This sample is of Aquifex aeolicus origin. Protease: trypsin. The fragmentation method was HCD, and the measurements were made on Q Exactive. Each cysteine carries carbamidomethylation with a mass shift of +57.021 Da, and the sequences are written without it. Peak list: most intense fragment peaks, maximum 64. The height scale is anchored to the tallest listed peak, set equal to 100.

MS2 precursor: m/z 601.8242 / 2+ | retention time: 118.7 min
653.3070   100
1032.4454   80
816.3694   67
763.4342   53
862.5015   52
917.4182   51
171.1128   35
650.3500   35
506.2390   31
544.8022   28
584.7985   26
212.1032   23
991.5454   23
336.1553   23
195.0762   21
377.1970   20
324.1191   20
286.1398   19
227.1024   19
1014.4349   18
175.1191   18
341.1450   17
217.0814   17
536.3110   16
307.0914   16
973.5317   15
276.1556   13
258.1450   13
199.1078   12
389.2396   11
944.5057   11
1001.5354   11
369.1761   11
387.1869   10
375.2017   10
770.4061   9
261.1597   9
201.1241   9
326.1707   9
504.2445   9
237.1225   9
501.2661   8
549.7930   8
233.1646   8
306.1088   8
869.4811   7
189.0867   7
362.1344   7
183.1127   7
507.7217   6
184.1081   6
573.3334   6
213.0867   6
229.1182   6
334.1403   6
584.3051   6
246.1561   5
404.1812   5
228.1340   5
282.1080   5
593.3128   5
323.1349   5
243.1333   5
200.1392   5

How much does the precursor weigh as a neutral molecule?
With 1.00728 as the proton mass, (m/z − 1.00728) × 2 = 1201.634 Da.

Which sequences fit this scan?
NPEVLNFLEK, probability 99%

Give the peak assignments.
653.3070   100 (none)
1032.4454   80 (none)
816.3694   67 (none)
763.4342   53 (y6)
862.5015   52 (y7)
917.4182   51 (none)
171.1128   35 (none)
650.3500   35 (y5)
506.2390   31 (none)
544.8022   28 (y9++)
584.7985   26 (none)
212.1032   23 (b2)
991.5454   23 (y8)
336.1553   23 (none)
195.0762   21 (b2-NH3)
377.1970   20 (none)
324.1191   20 (b3-NH3)
286.1398   19 (none)
227.1024   19 (none)
1014.4349   18 (none)
175.1191   18 (none)
341.1450   17 (b3)
217.0814   17 (none)
536.3110   16 (y4)
307.0914   16 (none)
973.5317   15 (y8-H2O)
276.1556   13 (y2)
258.1450   13 (y2-H2O)
199.1078   12 (none)
389.2396   11 (y3)
944.5057   11 (none)
1001.5354   11 (none)
369.1761   11 (none)
387.1869   10 (none)
375.2017   10 (internal-LNF)
770.4061   9 (none)
261.1597   9 (none)
201.1241   9 (none)
326.1707   9 (internal-PEV)
504.2445   9 (internal-NFLE)
237.1225   9 (none)
501.2661   8 (none)
549.7930   8 (none)
233.1646   8 (none)
306.1088   8 (none)
869.4811   7 (none)
189.0867   7 (none)
362.1344   7 (none)
183.1127   7 (none)
507.7217   6 (none)
184.1081   6 (a2)
573.3334   6 (none)
213.0867   6 (none)
229.1182   6 (none)
334.1403   6 (none)
584.3051   6 (none)
246.1561   5 (none)
404.1812   5 (none)
228.1340   5 (none)
282.1080   5 (none)
593.3128   5 (p-NH3++)
323.1349   5 (b3-H2O)
243.1333   5 (none)
200.1392   5 (none)
Likely also present: GLDTYFEMAR, charge 2, m/z 601.78; its peaks: 171.1128: b2, 175.1191: y1, 246.1561: y2, 286.1398: b3, 377.1970: y3, 387.1869: b4, 506.2390: y4, 653.3070: y5, 816.3694: y6, 917.4182: y7, 1032.4454: y8